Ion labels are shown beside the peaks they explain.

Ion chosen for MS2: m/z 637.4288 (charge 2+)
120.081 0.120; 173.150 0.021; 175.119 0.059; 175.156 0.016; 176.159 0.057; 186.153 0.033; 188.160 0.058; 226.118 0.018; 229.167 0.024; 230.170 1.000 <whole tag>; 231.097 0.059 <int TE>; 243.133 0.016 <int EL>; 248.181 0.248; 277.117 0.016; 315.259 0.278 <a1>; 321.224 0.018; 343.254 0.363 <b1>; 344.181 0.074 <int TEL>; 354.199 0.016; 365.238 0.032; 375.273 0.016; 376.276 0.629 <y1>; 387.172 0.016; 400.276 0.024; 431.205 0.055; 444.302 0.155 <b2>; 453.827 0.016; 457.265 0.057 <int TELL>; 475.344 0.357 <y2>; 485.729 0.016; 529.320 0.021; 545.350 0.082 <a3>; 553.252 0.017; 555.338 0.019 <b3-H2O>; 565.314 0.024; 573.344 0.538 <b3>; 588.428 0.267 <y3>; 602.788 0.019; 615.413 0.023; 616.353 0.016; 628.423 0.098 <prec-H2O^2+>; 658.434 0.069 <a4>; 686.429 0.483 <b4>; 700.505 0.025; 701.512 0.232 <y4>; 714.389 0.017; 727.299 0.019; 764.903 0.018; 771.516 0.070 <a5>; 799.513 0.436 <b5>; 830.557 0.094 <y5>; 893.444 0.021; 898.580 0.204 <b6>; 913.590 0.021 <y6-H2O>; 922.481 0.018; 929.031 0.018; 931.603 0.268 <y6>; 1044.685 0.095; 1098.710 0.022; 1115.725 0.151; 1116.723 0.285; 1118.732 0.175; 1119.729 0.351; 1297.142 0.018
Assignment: (+229.16)-LTELLVK(+229.16)
Reliability: almost certain
Calculated mass: 1272.8423 Da | Mass error: +0.6 ppm | Intensity explained: 72% | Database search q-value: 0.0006 | Protein: Sphingosine-1-phosphate lyase 1 (SGPL1, O95470) | Species: Homo sapiens | Precursor neutral mass: 1272.843 Da

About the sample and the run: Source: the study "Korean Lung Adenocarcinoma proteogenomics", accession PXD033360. Organism: Homo sapiens. Cryo-pulverized tissue lysed in 8 M urea, reduced, alkylated, LysC/trypsin digested, TMT 10-plex labelled, high-pH reversed-phase fractionated (24 fractions), nanoLC C18 50 cm, 180 min gradient, Q Exactive DDA HCD. Conditions of this sample: material: lung tissue; clinical group: never-smoker lung adenocarcinoma without EGFR or ALK alteration; extract: tryptic peptides, high-pH reversed-phase fraction, global proteome; fraction: 23. Enzyme used for proteolysis: trypsin. Spectra were acquired by HCD fragmentation; the instrument was Q Exactive.